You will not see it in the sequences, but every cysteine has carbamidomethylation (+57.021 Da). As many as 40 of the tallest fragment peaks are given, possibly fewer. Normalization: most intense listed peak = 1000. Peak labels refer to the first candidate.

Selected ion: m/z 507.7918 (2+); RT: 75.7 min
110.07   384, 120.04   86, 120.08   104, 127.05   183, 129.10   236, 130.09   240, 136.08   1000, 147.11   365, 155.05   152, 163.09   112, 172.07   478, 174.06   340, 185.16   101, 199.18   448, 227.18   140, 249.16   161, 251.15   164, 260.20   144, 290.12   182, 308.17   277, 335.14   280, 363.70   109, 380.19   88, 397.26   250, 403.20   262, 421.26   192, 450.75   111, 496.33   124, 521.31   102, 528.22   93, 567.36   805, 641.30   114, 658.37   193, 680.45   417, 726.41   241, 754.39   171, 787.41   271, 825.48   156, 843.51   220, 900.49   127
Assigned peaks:
147.11: y1
260.20: y2
397.26: y3
496.33: y4
567.36: y5
680.45: y6
843.51: y7
172.07: b2
335.14: b3
129.10: y1-H2O
130.09: y1-NH3
155.05: b2-NH3
251.15: internal HL
308.17: internal AVH
421.26: internal IAVH
110.07: imm(H)
136.08: imm(Y)
Likeliest peptide: GNYIAVHLK (prob. 0.99)
PTMs: none
Molecular formula: C47H75N13O12
Explained intensity: 60%
Cleavages seen: 7 of 8
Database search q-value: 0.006
Residues the ladder does not order: G1-N2

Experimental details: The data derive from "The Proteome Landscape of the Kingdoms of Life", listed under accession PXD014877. Recorded for this sample: organism: Gallus gallus; fraction: high-pH fraction 7. The digesting enzyme was trypsin. Which instrument and fragmentation? Q Exactive and HCD.